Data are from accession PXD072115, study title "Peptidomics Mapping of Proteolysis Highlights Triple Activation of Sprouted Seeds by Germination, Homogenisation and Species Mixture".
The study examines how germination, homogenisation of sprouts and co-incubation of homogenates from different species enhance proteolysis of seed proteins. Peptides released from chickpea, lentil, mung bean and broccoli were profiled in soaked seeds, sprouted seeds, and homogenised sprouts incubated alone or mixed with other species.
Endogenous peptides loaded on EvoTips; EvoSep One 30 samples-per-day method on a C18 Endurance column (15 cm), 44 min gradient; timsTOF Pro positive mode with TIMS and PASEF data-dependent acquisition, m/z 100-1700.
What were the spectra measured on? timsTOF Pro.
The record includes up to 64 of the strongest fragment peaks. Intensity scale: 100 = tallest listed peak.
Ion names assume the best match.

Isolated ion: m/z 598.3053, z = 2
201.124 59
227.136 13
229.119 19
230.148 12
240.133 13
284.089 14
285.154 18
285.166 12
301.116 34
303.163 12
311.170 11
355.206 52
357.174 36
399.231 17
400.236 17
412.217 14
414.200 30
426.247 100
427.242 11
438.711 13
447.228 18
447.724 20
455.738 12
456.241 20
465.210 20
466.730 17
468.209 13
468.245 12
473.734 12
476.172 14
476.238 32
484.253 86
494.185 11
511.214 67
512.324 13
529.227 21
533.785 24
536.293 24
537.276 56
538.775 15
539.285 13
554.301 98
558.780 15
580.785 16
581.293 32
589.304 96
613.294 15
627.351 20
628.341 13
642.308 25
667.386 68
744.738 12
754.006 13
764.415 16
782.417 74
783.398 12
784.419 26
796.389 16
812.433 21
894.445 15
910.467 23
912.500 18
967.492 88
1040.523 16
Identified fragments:
- 355.206: y3 +KAH
- 426.247: y4 +A
- 554.301: y5 +Q
- 667.386: y6 +I
- 782.417: y7 +D
- 910.467: y8 +Q
- 455.738: y8 2+
- 967.492: y9 +G
- 484.253: y9 2+
- 533.785: y10 2+ +V
- 229.119: b2 +EV
- 414.200: b4 +GQ
- 529.227: b5 +D
- 642.308: b6 +I
- 1040.523: b10
- 537.276: y5-NH3
- 764.415: y7-H2O
- 447.228: y8-NH3 2+
- 511.214: b5-H2O
- 201.124: a2
- 589.304: precursor-H2O 2+
- 285.154: internal-VGQ
- 301.116: internal-GQD
- 357.174: internal-QDI
- 399.231: internal-QAKA
Peptide matches:
* EVGQDIQAKAH: almost certain
Formula: C50H82N16O18
Theoretical neutral mass: 1194.5993 Da
Precursor mass error: -2.7 ppm
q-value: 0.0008
Species: Cicer arietinum
Stretches of unproven order: K9-A10